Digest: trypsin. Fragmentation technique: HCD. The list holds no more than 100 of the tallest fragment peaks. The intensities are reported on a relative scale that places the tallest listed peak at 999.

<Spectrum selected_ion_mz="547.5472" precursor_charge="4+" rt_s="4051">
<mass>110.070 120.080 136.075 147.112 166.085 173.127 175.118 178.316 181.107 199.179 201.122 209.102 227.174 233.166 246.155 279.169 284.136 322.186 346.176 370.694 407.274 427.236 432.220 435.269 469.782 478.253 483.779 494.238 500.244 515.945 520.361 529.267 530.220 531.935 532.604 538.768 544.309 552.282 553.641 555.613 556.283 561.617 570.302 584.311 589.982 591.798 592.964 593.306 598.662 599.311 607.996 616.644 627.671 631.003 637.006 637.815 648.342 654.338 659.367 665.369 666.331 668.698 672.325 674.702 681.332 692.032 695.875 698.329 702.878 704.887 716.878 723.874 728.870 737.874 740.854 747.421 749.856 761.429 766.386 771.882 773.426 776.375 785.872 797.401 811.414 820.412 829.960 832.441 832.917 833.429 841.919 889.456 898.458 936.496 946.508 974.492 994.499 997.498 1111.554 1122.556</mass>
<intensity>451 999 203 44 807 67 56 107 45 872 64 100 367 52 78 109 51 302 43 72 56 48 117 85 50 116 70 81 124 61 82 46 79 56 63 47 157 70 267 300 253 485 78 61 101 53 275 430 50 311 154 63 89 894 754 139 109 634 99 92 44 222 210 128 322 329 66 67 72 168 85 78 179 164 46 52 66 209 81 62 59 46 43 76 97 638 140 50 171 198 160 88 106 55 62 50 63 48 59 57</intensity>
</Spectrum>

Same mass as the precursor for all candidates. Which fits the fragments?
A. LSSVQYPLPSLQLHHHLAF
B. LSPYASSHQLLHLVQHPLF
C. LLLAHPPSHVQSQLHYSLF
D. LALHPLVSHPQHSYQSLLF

C
b and y ions that find a matching peak: 4 for A, 7 for B, 21 for C and 12 for D.

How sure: 99%
Peak annotations:
110.070 → imm(H)
120.080 → imm(F)
136.075 → imm(Y)
166.085 → y1
173.127 → int SL-28
181.107 → int AH-28
199.179 → a2
201.122 → int SL
209.102 → int AH
227.174 → b2
279.169 → y2
322.186 → int LAH
435.269 → int LLAH
483.779 → b9(2+)
529.267 → y4
553.641 → b15(3+)
592.964 → y15(3+)
607.996 → b16(3+)
616.644 → y16(3+)
637.006 → b17(3+)
654.338 → y17(3+)
666.331 → y5
674.702 → b18(3+)
692.032 → y18(3+)
695.875 → b13-18(2+)
704.887 → b13(2+)
761.429 → b14(2+)
771.882 → y13(2+)
811.414 → y14-18(2+)
820.412 → y14(2+)
829.960 → b15(2+)
889.456 → y7-18
994.499 → y8
1122.556 → y9